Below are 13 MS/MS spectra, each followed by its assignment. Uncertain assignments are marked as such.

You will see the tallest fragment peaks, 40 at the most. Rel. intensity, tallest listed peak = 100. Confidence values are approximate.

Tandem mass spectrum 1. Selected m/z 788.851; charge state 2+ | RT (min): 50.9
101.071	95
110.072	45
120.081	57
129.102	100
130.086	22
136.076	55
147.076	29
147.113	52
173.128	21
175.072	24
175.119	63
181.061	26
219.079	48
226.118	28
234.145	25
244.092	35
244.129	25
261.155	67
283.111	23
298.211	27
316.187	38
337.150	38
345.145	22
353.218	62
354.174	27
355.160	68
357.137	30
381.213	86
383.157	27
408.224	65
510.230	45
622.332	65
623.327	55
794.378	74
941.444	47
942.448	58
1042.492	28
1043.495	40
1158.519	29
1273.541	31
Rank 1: SSQDDTFGDSFNVR via the M+2 peak - 0.85
Bonds covered: 6 of 13
Taxon: Drosophila melanogaster
Peak labels:
101.071	95	Imm-Q
110.072	45	unassigned
120.081	57	Imm-F
129.102	100	unassigned
130.086	22	unassigned
136.076	55	unassigned
147.076	29	a2
147.113	52	unassigned
173.128	21	unassigned
175.072	24	b2
175.119	63	y1
181.061	26	unassigned
219.079	48	unassigned
226.118	28	unassigned
234.145	25	unassigned
244.092	35	unassigned
244.129	25	unassigned
261.155	67	unassigned
283.111	23	unassigned
298.211	27	unassigned
316.187	38	unassigned
337.150	38	unassigned
345.145	22	unassigned
353.218	62	unassigned
354.174	27	unassigned
355.160	68	unassigned
357.137	30	unassigned
381.213	86	unassigned
383.157	27	unassigned
408.224	65	unassigned
510.230	45	unassigned
622.332	65	y5
623.327	55	unassigned
794.378	74	y7
941.444	47	y8
942.448	58	y8 13C
1042.492	28	y9
1043.495	40	y9 13C
1158.519	29	unassigned
1273.541	31	unassigned

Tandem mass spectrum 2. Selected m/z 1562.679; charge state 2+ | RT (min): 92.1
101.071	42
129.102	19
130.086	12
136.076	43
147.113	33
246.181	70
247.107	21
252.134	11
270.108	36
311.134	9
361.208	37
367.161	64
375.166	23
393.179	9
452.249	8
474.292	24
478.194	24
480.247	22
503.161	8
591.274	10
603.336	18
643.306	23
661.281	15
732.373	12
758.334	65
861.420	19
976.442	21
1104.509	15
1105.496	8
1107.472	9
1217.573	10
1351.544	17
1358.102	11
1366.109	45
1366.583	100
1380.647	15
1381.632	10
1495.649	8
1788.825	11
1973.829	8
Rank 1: YTQPPGDLYDWYEDYLQDEEEIDVK via the M+1 peak - 0.70
Peak labels:
101.071	42	Imm-Q
129.102	19	y1-18
130.086	12	y1-17
136.076	43	Imm-Y
147.113	33	y1
246.181	70	y2
247.107	21	b2-18
252.134	11	PPG internal
270.108	36	PGD internal
311.134	9	unassigned
361.208	37	y3
367.161	64	PPGD internal
375.166	23	b3-18
393.179	9	b3
452.249	8	unassigned
474.292	24	y4
478.194	24	unassigned
480.247	22	PPGDL internal
503.161	8	DEEE internal
591.274	10	unassigned
603.336	18	y5
643.306	23	PPGDLY internal
661.281	15	PGDLYD internal
732.373	12	y6
758.334	65	unassigned
861.420	19	y7
976.442	21	y8
1104.509	15	y9
1105.496	8	unassigned
1107.472	9	unassigned
1217.573	10	y10
1351.544	17	unassigned
1358.102	11	unassigned
1366.109	45	y22^2
1366.583	100	unassigned
1380.647	15	y11
1381.632	10	unassigned
1495.649	8	unassigned
1788.825	11	unassigned
1973.829	8	y15

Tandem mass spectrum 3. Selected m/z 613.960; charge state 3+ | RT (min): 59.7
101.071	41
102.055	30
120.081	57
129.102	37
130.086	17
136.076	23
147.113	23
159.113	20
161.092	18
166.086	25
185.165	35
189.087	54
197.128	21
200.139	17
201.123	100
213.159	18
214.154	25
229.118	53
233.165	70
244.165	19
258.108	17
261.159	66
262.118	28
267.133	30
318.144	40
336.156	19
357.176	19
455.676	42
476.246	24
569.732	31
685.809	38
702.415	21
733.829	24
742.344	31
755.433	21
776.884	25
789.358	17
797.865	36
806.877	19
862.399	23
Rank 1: VEQISAEDIDLINSQK, carrying a calcium ion in place of two protons (+37.947 Da) at an undetermined site - 0.40
Peak labels:
101.071	41	Imm-Q
102.055	30	Imm-E
120.081	57	unassigned
129.102	37	y1-18
130.086	17	y1-17
136.076	23	unassigned
147.113	23	y1
159.113	20	unassigned
161.092	18	unassigned
166.086	25	unassigned
185.165	35	unassigned
189.087	54	unassigned
197.128	21	unassigned
200.139	17	unassigned
201.123	100	a2
213.159	18	unassigned
214.154	25	unassigned
229.118	53	b2
233.165	70	unassigned
244.165	19	unassigned
258.108	17	unassigned
261.159	66	unassigned
262.118	28	unassigned
267.133	30	unassigned
318.144	40	unassigned
336.156	19	unassigned
357.176	19	b3
455.676	42	unassigned
476.246	24	y4
569.732	31	unassigned
685.809	38	y12^2
702.415	21	y6
733.829	24	unassigned
742.344	31	y13^2
755.433	21	unassigned
776.884	25	unassigned
789.358	17	unassigned
797.865	36	y14-17^2
806.877	19	unassigned
862.399	23	unassigned

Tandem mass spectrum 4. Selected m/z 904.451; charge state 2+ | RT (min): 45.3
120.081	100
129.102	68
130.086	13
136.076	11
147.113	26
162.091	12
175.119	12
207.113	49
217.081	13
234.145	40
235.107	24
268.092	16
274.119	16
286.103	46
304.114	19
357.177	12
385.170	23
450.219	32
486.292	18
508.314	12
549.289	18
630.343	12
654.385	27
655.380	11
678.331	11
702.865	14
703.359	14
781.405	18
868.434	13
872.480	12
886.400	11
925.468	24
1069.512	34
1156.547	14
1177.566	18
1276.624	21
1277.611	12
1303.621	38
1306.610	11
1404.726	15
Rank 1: DTSVKVEQELEVSESK via the M+1 peak - 0.99
Bonds covered: 10 of 15
Peak labels:
120.081	100	unassigned
129.102	68	y1-18
130.086	13	y1-17
136.076	11	unassigned
147.113	26	y1
162.091	12	unassigned
175.119	12	unassigned
207.113	49	unassigned
217.081	13	b2
234.145	40	y2
235.107	24	unassigned
268.092	16	unassigned
274.119	16	unassigned
286.103	46	b3-18
304.114	19	b3
357.177	12	VEQ internal
385.170	23	b4-18
450.219	32	y4
486.292	18	unassigned
508.314	12	unassigned
549.289	18	y5
630.343	12	b6
654.385	27	unassigned
655.380	11	unassigned
678.331	11	y6
702.865	14	y12^2
703.359	14	unassigned
781.405	18	unassigned
868.434	13	unassigned
872.480	12	unassigned
886.400	11	unassigned
925.468	24	unassigned
1069.512	34	unassigned
1156.547	14	unassigned
1177.566	18	y10
1276.624	21	y11
1277.611	12	unassigned
1303.621	38	unassigned
1306.610	11	unassigned
1404.726	15	y12

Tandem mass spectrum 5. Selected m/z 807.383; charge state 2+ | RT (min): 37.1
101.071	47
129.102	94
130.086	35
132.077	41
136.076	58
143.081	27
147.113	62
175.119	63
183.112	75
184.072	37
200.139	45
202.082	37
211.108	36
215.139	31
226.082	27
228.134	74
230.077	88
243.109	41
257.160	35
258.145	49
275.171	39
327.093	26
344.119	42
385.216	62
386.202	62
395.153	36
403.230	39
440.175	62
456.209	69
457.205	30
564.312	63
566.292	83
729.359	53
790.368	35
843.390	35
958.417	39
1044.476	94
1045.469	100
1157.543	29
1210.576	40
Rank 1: LNN(deam)NISNNYYQQK - 0.50; LNNN(deam)ISNNYYQQK - 0.45
The fragments leave the site open.
Taxon: Drosophila melanogaster
Peak labels, assuming the first:
101.071	47	Imm-Q
129.102	94	y1-18
130.086	35	y1-17
132.077	41	unassigned
136.076	58	Imm-Y
143.081	27	unassigned
147.113	62	y1
175.119	63	unassigned
183.112	75	unassigned
184.072	37	SN-18 internal
200.139	45	a2
202.082	37	SN internal
211.108	36	b2-17
215.139	31	unassigned
226.082	27	unassigned
228.134	74	b2
230.077	88	NN(deam) internal
243.109	41	unassigned
257.160	35	y2-18
258.145	49	y2-17
275.171	39	y2
327.093	26	unassigned
344.119	42	NN(deam)N internal
385.216	62	y3-18
386.202	62	y3-17
395.153	36	unassigned
403.230	39	y3
440.175	62	b4-17
456.209	69	unassigned
457.205	30	b4
564.312	63	unassigned
566.292	83	y4
729.359	53	y5
790.368	35	unassigned
843.390	35	y6
958.417	39	unassigned
1044.476	94	y8
1045.469	100	unassigned
1157.543	29	y9
1210.576	40	unassigned

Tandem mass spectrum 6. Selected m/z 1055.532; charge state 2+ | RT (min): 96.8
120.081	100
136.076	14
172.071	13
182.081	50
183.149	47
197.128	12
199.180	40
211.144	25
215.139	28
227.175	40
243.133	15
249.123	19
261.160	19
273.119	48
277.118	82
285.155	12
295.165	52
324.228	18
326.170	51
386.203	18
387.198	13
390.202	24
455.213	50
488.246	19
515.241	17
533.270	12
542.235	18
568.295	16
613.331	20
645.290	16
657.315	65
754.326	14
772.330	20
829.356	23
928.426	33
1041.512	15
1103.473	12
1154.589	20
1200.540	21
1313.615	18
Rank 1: ILPIDESTEGVTGNLFEIY - 0.80
Peak labels:
120.081	100	Imm-F
136.076	14	Imm-Y
172.071	13	unassigned
182.081	50	y1
183.149	47	unassigned
197.128	12	unassigned
199.180	40	a2
211.144	25	unassigned
215.139	28	unassigned
227.175	40	b2
243.133	15	unassigned
249.123	19	unassigned
261.160	19	unassigned
273.119	48	TGN internal
277.118	82	unassigned
285.155	12	GNL internal
295.165	52	y2
324.228	18	b3
326.170	51	PID internal
386.203	18	TGNL internal
387.198	13	unassigned
390.202	24	LFE internal
455.213	50	PIDE internal
488.246	19	unassigned
515.241	17	unassigned
533.270	12	unassigned
542.235	18	unassigned
568.295	16	unassigned
613.331	20	unassigned
645.290	16	unassigned
657.315	65	unassigned
754.326	14	unassigned
772.330	20	unassigned
829.356	23	unassigned
928.426	33	unassigned
1041.512	15	unassigned
1103.473	12	unassigned
1154.589	20	b11
1200.540	21	unassigned
1313.615	18	unassigned

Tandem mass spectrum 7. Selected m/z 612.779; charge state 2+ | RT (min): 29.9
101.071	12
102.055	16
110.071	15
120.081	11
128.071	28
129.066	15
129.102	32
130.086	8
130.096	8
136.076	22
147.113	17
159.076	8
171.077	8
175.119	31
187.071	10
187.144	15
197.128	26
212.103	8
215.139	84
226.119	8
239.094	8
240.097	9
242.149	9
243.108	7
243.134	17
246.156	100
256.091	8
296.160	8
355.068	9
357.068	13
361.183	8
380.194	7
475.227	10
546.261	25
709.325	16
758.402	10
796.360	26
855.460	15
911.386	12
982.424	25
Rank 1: EIADSYANN(deam)AR - 0.99
Bonds covered: 9 of 10
Taxon: Drosophila melanogaster
Peak labels:
101.071	12	unassigned
102.055	16	a1
110.071	15	unassigned
120.081	11	unassigned
128.071	28	unassigned
129.066	15	unassigned
129.102	32	unassigned
130.086	8	unassigned
130.096	8	unassigned
136.076	22	Imm-Y
147.113	17	unassigned
159.076	8	AD-28 internal
171.077	8	unassigned
175.119	31	y1
187.071	10	AD internal
187.144	15	unassigned
197.128	26	unassigned
212.103	8	unassigned
215.139	84	a2
226.119	8	unassigned
239.094	8	unassigned
240.097	9	unassigned
242.149	9	unassigned
243.108	7	unassigned
243.134	17	b2
246.156	100	y2
256.091	8	unassigned
296.160	8	b3-18
355.068	9	unassigned
357.068	13	unassigned
361.183	8	y3
380.194	7	unassigned
475.227	10	y4
546.261	25	y5
709.325	16	y6
758.402	10	unassigned
796.360	26	y7
855.460	15	unassigned
911.386	12	y8
982.424	25	y9

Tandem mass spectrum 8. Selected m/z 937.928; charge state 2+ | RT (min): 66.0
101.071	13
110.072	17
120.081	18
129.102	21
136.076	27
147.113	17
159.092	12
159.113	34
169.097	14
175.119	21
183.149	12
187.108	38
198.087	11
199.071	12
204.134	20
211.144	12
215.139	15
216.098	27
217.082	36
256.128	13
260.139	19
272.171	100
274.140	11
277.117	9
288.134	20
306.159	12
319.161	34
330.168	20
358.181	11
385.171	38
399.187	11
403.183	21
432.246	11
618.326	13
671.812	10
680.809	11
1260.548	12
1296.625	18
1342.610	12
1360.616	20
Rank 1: not identified

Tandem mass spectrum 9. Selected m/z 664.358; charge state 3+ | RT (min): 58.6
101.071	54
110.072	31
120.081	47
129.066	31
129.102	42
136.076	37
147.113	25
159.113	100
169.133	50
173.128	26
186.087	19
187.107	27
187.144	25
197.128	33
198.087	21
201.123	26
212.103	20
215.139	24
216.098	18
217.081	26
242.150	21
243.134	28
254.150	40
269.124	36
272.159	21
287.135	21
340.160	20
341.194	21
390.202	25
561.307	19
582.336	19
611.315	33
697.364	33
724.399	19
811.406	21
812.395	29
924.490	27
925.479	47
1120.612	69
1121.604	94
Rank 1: AGGTAGTLLQPVLDN(deam)QIGHK - 0.98
Bonds covered: 10 of 19
Taxon: Drosophila melanogaster
Peak labels:
101.071	54	a2
110.072	31	Imm-H
120.081	47	unassigned
129.066	31	b2
129.102	42	y1-18
136.076	37	unassigned
147.113	25	y1
159.113	100	unassigned
169.133	50	PV-28 internal
173.128	26	unassigned
186.087	19	b3
187.107	27	unassigned
187.144	25	TL-28 internal
197.128	33	PV internal
198.087	21	GGT-18 internal
201.123	26	unassigned
212.103	20	unassigned
215.139	24	TL internal
216.098	18	GGT internal
217.081	26	unassigned
242.150	21	LQ internal
243.134	28	unassigned
254.150	40	GTL-18 internal
269.124	36	b4-18
272.159	21	GTL internal
287.135	21	b4
340.160	20	b5-18
341.194	21	y3
390.202	25	unassigned
561.307	19	y10^2
582.336	19	y5
611.315	33	b8-18
697.364	33	y6
724.399	19	b9-18
811.406	21	unassigned
812.395	29	y7
924.490	27	unassigned
925.479	47	y8
1120.612	69	unassigned
1121.604	94	y10

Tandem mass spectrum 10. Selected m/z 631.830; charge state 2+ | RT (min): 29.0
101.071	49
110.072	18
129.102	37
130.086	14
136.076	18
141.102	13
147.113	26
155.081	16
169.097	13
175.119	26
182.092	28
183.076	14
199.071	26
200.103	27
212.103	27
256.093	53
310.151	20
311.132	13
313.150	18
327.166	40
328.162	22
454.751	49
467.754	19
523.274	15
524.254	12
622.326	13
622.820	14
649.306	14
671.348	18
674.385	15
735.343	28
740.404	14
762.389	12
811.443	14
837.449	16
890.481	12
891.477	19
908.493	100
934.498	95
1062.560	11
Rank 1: QAQPYEEIKR via the M+1 peak - 0.85
Bonds covered: 5 of 9
Peak labels:
101.071	49	a1
110.072	18	unassigned
129.102	37	unassigned
130.086	14	unassigned
136.076	18	Imm-Y
141.102	13	unassigned
147.113	26	unassigned
155.081	16	unassigned
169.097	13	unassigned
175.119	26	y1
182.092	28	b2-18
183.076	14	b2-17
199.071	26	unassigned
200.103	27	b2
212.103	27	unassigned
256.093	53	unassigned
310.151	20	b3-18
311.132	13	b3-17
313.150	18	unassigned
327.166	40	unassigned
328.162	22	b3
454.751	49	unassigned
467.754	19	y7^2
523.274	15	y8-17^2
524.254	12	unassigned
622.326	13	precursor-18^2
622.820	14	precursor-17^2
649.306	14	unassigned
671.348	18	unassigned
674.385	15	y5
735.343	28	unassigned
740.404	14	unassigned
762.389	12	unassigned
811.443	14	unassigned
837.449	16	y6
890.481	12	unassigned
891.477	19	unassigned
908.493	100	unassigned
934.498	95	y7
1062.560	11	y8

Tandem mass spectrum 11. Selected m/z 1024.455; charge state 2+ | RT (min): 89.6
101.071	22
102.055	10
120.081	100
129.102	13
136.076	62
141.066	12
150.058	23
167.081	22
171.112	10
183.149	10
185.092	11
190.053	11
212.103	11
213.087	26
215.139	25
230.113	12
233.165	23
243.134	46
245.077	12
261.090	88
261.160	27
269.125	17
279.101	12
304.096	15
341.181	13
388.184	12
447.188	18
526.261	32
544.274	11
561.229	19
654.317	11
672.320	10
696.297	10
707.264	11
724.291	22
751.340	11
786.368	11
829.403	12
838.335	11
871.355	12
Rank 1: GTQTGVQNPFSDNYFLEM - 0.90
Bonds covered: 6 of 17
Taxon: Drosophila melanogaster
Peak labels:
101.071	22	Imm-Q
102.055	10	Imm-E
120.081	100	Imm-F
129.102	13	unassigned
136.076	62	Imm-Y
141.066	12	b2-18
150.058	23	y1
167.081	22	unassigned
171.112	10	unassigned
183.149	10	unassigned
185.092	11	unassigned
190.053	11	unassigned
212.103	11	NP internal
213.087	26	unassigned
215.139	25	LE-28 internal
230.113	12	TQ internal
233.165	23	FL-28 internal
243.134	46	LE internal
245.077	12	unassigned
261.090	88	y2-18
261.160	27	FL internal
269.125	17	b3-18
279.101	12	y2
304.096	15	unassigned
341.181	13	unassigned
388.184	12	b4
447.188	18	PFSD internal
526.261	32	b6-18
544.274	11	b6
561.229	19	PFSDN internal
654.317	11	b7-18
672.320	10	b7
696.297	10	unassigned
707.264	11	unassigned
724.291	22	PFSDNY internal
751.340	11	unassigned
786.368	11	b8
829.403	12	unassigned
838.335	11	unassigned
871.355	12	unassigned

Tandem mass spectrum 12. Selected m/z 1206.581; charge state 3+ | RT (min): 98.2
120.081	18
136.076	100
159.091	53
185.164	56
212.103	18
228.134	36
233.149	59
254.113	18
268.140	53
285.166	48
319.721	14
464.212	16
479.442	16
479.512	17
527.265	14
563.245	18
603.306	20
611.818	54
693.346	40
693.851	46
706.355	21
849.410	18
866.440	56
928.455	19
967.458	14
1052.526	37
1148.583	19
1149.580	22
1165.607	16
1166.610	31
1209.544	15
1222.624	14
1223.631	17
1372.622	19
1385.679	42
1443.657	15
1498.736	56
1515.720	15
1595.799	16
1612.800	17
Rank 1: not identified

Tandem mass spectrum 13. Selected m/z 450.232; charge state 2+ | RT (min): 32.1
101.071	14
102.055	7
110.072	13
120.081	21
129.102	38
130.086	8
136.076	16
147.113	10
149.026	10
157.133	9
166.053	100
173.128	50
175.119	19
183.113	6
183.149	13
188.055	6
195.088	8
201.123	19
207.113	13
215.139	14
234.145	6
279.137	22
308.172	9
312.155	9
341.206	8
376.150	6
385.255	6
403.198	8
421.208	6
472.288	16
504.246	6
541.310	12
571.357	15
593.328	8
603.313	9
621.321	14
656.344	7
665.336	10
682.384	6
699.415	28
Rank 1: KYETVIM(ox) - 0.98
Bonds covered: 3 of 6
Taxon: Drosophila melanogaster
Peak labels:
101.071	14	unassigned
102.055	7	Imm-E
110.072	13	unassigned
120.081	21	unassigned
129.102	38	unassigned
130.086	8	unassigned
136.076	16	Imm-Y
147.113	10	unassigned
149.026	10	unassigned
157.133	9	unassigned
166.053	100	y1
173.128	50	unassigned
175.119	19	unassigned
183.113	6	unassigned
183.149	13	unassigned
188.055	6	unassigned
195.088	8	unassigned
201.123	19	unassigned
207.113	13	unassigned
215.139	14	y2-64
234.145	6	unassigned
279.137	22	y2
308.172	9	unassigned
312.155	9	unassigned
341.206	8	unassigned
376.150	6	unassigned
385.255	6	unassigned
403.198	8	b3-18
421.208	6	b3
472.288	16	unassigned
504.246	6	b4-18
541.310	12	unassigned
571.357	15	unassigned
593.328	8	a5
603.313	9	b5-18
621.321	14	b5
656.344	7	unassigned
665.336	10	unassigned
682.384	6	unassigned
699.415	28	unassigned

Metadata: Species sampled: Drosophila melanogaster. Digestion was done with trypsin. These are HCD spectra acquired on Q Exactive.